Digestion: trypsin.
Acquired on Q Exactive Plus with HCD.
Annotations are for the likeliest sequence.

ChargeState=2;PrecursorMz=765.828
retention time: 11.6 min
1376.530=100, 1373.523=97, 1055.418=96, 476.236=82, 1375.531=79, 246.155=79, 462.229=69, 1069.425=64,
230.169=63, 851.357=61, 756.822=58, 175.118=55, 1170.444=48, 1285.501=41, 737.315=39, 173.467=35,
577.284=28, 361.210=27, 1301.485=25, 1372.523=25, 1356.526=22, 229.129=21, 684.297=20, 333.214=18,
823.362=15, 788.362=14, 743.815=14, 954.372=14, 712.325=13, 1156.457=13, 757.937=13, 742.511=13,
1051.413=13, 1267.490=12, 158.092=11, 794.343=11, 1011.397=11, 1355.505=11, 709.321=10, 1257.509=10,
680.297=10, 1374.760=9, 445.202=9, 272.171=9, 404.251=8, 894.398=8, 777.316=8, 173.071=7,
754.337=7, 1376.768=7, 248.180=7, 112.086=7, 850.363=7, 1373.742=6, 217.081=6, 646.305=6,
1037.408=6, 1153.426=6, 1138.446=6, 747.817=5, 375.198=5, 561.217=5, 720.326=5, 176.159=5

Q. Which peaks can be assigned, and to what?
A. 175.118 y1; 246.155 y2; 375.198 y3; 462.229 y4; 680.297 y5; 794.343 y6; 954.372 y7; 1055.418 y8; 1170.444 y9; 361.210 b1; 476.236 b2; 577.284 b3; 737.315 b4; 851.357 b5; 1069.425 b6; 1156.457 b7; 1285.501 b8; 1356.526 b9; 158.092 y1-NH3; 229.129 y2-NH3; 445.202 y4-NH3; 777.316 y6-NH3; 1037.408 y8-H2O; 1153.426 y9-NH3; 1051.413 b6-H2O; 1138.446 b7-H2O; 1267.490 b8-H2O; 333.214 a1; 709.321 a4; 823.362 a5; 1257.509 a8; 756.822 precursor-H2O++; 217.081 int. DT; 112.086 imm R-NH3; 230.169 whole tag

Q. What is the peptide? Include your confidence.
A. [TMT6plex]-MDTC[Carbamidomethyl]NW[Dioxidation]SEAR [highly likely, 90%]